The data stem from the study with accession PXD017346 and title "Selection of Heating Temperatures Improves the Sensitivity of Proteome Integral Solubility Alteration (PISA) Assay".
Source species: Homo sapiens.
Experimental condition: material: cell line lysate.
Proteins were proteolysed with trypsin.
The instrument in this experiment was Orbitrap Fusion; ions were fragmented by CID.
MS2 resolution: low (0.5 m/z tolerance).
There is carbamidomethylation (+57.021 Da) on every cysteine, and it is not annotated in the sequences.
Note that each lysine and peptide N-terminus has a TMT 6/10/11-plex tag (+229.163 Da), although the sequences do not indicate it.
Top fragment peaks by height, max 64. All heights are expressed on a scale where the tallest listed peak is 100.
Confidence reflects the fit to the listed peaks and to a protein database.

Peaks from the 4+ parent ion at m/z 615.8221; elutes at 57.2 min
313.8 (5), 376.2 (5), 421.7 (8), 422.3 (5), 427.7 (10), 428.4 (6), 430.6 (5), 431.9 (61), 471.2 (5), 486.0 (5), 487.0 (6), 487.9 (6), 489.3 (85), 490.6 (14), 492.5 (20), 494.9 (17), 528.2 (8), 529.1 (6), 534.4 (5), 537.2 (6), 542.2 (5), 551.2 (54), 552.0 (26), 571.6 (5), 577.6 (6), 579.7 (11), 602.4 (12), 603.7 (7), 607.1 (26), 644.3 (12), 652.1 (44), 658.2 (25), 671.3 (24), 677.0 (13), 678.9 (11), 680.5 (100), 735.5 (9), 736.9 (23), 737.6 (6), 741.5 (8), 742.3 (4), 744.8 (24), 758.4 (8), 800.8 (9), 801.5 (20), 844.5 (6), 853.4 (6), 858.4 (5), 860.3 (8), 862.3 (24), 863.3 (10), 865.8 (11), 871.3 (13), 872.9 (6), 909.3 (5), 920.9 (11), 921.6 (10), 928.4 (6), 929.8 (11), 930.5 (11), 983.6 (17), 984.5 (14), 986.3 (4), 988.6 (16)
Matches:
1. IATETDQIGSEIIEELGEQR, 0.99
Mods: only the fixed ones; Molecular formula: C101[13C]4H175N26[15N]O40; Precursor mass error: -0.1 ppm; Cleavages seen: 6 of 19; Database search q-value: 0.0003; From protein: Vesicle transport through interaction with t-SNAREs homolog 1B (VTI1B, Q9UEU0); Location: 152-171; Organism: Homo sapiens; Observed mass: 2459.259 Da; Stretches of unproven order: I1-Q7, S10-E14, G17-R20
Fragment matches: 680.5 is y12^2+; 489.3 is y4; 652.1 is y11^2+; 736.9 is y13^2+; 988.6 is b7; 602.4 is y5; 678.9 is b11-H2O^2+; 865.8 is b14^2+; 735.5 is b12-H2O^2+